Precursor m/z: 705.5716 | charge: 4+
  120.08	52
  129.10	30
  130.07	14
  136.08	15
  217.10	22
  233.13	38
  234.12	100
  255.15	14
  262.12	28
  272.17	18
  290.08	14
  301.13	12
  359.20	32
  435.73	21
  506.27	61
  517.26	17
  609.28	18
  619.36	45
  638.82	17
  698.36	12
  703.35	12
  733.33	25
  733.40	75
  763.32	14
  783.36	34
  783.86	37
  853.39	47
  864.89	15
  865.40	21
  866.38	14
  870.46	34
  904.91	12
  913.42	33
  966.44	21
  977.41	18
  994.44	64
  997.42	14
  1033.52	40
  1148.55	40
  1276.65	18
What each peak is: 272.17 -> y_2 +PR | 359.20 -> y_3 +S | 506.27 -> y_4 +F | 619.36 -> y_5 +L | 733.40 -> y_6 +N | 870.46 -> y_7 +H | 435.73 -> y_7(2+) | 1033.52 -> y_8 +Y | 517.26 -> y_8(2+) | 1148.55 -> y_9 +D | 1276.65 -> y_10 +K | 638.82 -> y_10(2+) | 703.35 -> y_11(2+) +E | 783.36 -> y_12(2+) +C[Carbamidomethyl] | 864.89 -> y_13(2+) +Y | 913.42 -> y_14(2+) +P | 609.28 -> y_14(3+) | 853.39 -> y_20(3+) | 262.12 -> b_2 +NF | 866.38 -> b_7 | 994.44 -> b_8 +Q | 255.15 -> y_2-17 | 904.91 -> y_14-17(2+) | 977.41 -> b_8-17 | 234.12 -> a_2 | 966.44 -> a_8 | 290.08 -> int(C[Carbamidomethyl]E) | 301.13 -> int(YH) | 120.08 -> imm. F | 136.08 -> imm. Y | 783.86 -> y_12(2+) iso1 | 865.40 -> y_13(2+) iso1
Proposed peptide: NFFERDGQPYC[Carbamidomethyl]EKDYHNLFSPR
Match confidence: firm, 99%
Mods: carbamidomethylation on C11 | Elemental formula: C126H175N35O38S | Calculated monoisotopic mass: 2818.2558 Da | Mass error: +0.5 ppm | Intensity explained: 85% | Backbone bonds with an ion: 15 of 21 | Source protein: Paxillin (PXN, P49023) | Position in protein: 395-416 | Taxon: Homo sapiens

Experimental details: Sample from Homo sapiens. Conditions of this sample: clinical group: histologically normal; time: adult; material: natural killer cells; extract: basic reversed-phase peptide fractionation; method: basic reversed-phase fractionation, LTQ Orbitrap Elite; fraction: 16. Cleavage enzyme: trypsin. Fragmentation type: HCD.